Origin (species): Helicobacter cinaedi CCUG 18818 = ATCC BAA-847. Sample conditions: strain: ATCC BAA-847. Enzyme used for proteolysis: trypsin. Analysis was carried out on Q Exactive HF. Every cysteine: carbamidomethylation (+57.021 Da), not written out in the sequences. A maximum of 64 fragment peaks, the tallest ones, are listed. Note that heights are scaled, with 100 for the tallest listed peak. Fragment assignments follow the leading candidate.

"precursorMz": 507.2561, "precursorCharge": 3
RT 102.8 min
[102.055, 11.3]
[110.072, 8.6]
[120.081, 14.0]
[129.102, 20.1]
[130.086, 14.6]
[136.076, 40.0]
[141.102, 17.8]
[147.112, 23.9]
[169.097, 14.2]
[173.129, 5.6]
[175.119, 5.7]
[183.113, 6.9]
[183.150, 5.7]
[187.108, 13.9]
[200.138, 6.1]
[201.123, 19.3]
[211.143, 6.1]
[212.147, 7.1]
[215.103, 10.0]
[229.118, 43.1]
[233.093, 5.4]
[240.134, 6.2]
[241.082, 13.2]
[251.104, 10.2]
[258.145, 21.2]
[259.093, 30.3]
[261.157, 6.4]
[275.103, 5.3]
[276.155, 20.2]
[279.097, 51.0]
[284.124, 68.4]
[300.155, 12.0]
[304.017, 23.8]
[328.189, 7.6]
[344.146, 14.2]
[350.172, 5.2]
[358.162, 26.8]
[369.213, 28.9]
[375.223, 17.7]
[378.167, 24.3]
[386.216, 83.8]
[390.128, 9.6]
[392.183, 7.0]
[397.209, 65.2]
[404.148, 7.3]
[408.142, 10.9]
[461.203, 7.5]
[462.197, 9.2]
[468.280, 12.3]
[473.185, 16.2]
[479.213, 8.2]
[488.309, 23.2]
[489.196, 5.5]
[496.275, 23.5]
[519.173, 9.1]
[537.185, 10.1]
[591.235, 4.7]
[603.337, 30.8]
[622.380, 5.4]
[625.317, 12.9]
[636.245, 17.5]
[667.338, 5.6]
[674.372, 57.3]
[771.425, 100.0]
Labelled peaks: y1 = 147.112 | y2 = 276.155 | y3 = 375.223 | y4 = 488.309 | y5 = 603.337 | y6 = 674.372 | y7 = 771.425 | y7 2+ = 386.216 | b2 = 279.097 | b3 = 378.167 | b5 = 636.245 | y1-H2O = 129.102 | y1-NH3 = 130.086 | y2-H2O = 258.145 | b4-H2O = 489.196 | a2 = 251.104 | a3 = 350.172 | int. PA-CO = 141.102 | int. PA = 169.097 | int. IP-CO = 183.150 | int. DV-CO = 187.108 | int. VE-CO = 201.123 | int. IP = 211.143 | int. DV = 215.103 | int. VE = 229.118 | int. EE-H2O = 241.082 | int. EE = 259.093 | int. PAD = 284.124 | int. ADL = 300.155 | int. DLV = 328.189 | int. DVE = 344.146 | int. VEE = 358.162 | int. IPAD = 397.209 | int. DVEE = 473.185 | int. PADLV = 496.275 | int. PADLVE = 625.317 | imm. E = 102.055 | imm. Y = 136.076
Peptide: YDVEEIPADLVEK
Est. probability: 0.99
Mods: none | Share of listed intensity explained: 81% | Cleavages seen: 10 of 12 | Protein match: Elongation factor G (fusA, A0AAI8MNR2) | Precursor neutral mass: 1518.746 Da